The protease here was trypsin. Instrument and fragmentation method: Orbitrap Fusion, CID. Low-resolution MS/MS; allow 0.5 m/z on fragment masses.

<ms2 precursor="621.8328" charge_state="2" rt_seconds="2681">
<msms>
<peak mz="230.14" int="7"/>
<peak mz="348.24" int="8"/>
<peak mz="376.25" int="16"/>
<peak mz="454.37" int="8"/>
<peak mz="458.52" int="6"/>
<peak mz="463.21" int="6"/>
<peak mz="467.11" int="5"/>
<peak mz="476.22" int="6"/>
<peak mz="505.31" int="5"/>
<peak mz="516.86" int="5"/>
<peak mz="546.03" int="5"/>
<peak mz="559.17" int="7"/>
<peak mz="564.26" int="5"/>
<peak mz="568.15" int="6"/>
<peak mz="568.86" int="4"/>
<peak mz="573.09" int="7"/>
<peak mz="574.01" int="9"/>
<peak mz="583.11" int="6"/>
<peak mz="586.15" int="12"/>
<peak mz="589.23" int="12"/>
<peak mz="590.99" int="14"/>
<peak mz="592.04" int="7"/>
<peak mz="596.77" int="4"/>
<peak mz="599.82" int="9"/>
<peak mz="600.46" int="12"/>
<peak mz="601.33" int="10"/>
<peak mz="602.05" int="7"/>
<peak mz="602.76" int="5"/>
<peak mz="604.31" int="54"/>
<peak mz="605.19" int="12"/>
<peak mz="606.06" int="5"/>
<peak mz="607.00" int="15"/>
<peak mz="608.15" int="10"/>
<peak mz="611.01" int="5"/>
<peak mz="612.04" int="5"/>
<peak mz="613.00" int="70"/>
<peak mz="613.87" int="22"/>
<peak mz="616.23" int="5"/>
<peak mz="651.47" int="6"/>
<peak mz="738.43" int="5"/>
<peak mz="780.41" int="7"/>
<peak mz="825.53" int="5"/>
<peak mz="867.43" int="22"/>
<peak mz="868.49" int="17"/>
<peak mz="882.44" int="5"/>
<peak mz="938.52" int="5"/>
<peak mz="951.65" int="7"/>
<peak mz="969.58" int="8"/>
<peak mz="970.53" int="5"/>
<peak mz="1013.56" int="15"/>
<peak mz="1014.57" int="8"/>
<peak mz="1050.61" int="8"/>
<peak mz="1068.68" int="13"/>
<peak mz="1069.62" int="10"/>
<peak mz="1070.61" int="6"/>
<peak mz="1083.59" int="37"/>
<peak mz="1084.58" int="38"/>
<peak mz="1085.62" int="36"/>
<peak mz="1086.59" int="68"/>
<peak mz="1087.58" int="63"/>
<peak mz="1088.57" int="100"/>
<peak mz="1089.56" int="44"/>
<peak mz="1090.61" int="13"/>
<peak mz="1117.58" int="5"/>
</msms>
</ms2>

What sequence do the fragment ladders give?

The precursor appears at m/z 621.8328 with charge 2+; its neutral mass is 1241.651 Da.

y ladder (C-terminus first), start = water + proton (19.018):
y 505.31: +486.29 = a gap, left open
y 780.41: +275.10 = a gap (could be C(+57.02) + D, or F + Q, or M(+15.99) + Q, in either order)
y 867.43: +87.02 = S
Gap from the last y ion to MH+: 375.23 = A with the terminal +304.21

We read the b series from the N-terminus, starting from a proton (1.007):
b1 376.25: +375.24 = A with the terminal +304.21
b2 463.21: +86.96 = S
b3 564.26: +101.05 = T
b4 651.47: +87.21 = S
b5 738.43: +86.96 = S
b6 825.53: +87.10 = S
b7 882.44: +56.91 = G
b8 969.58: +87.14 = S
b9 1068.68: +99.10 = V
Mass difference, last b ion to MH+ minus H2O: 155.97 = R

The peptide matched here is (+304.21)-ASTSSSGSVR; its mass is calculated as 1241.654 Da.

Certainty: 0.99
What each peak is: 505.31 = y5, 780.41 = y8, 867.43 = y9, 376.25 = b1, 463.21 = b2, 564.26 = b3, 651.47 = b4, 738.43 = b5, 825.53 = b6, 882.44 = b7, 969.58 = b8, 1068.68 = b9, 1050.61 = b9-18, 348.24 = a1, 613.00 = parent-18^2, 970.53 = b8 iso1, 1069.62 = b9 iso1